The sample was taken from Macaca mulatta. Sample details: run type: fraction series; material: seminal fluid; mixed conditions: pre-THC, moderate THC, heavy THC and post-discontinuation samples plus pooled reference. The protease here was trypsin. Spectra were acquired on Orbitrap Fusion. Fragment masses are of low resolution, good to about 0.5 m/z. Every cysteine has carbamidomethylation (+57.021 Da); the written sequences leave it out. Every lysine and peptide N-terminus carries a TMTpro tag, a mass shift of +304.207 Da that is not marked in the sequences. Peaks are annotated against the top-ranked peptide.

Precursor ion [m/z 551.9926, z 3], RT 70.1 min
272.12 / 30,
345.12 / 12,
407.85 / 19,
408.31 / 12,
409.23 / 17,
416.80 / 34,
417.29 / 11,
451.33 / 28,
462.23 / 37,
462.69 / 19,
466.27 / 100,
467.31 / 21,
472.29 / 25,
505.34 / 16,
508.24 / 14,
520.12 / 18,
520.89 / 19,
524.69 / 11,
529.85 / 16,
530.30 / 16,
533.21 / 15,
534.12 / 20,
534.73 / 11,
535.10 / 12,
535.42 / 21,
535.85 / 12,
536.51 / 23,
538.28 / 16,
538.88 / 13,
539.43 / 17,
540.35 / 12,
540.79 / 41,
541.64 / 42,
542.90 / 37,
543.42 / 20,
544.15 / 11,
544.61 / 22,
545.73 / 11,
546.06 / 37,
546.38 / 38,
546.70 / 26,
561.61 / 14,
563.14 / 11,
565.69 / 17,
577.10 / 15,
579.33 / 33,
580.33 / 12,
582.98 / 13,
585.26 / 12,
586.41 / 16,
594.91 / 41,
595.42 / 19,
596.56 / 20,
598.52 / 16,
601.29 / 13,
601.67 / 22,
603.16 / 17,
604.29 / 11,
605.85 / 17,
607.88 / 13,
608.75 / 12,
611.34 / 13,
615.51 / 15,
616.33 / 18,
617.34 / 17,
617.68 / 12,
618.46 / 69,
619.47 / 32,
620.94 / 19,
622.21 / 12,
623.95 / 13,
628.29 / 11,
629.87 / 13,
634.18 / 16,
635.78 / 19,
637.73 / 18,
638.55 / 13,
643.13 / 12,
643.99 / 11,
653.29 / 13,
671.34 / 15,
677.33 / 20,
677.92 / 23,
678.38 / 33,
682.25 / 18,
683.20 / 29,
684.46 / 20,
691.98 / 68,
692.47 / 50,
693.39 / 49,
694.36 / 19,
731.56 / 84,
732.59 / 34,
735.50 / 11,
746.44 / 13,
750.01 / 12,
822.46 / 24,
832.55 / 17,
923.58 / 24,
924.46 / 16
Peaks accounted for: 272.12 [y2 +PR] | 409.23 [y3 +H] | 466.27 [y4 +G] | 579.33 [y5 +L] | 822.46 [y7 +EN] | 923.58 [y8 +T] | 462.23 [y8^2] | 505.34 [b2 +VT] | 618.46 [b3 +L] | 731.56 [b4 +I] | 832.55 [b5 +T] | 594.91 [b8^2 +ENL] | 691.98 [b10^2 +GH] | 546.38 [precursor-H2O^3] | 467.31 [y4 iso1] | 580.33 [y5 iso1] | 619.47 [b3 iso1] | 732.59 [b4 iso1] | 924.46 [y8 iso1]
Assignment: VTLITENLGHPR - 0.99
Mods: only the fixed ones | Chemical formula: C67[13C]7H125N19[15N]2O21 | Error: +1.5 ppm | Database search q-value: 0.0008 | Measured neutral mass: 1652.956 Da | Order not shown by the fragments: V1-T2, E6-N7, P11-R12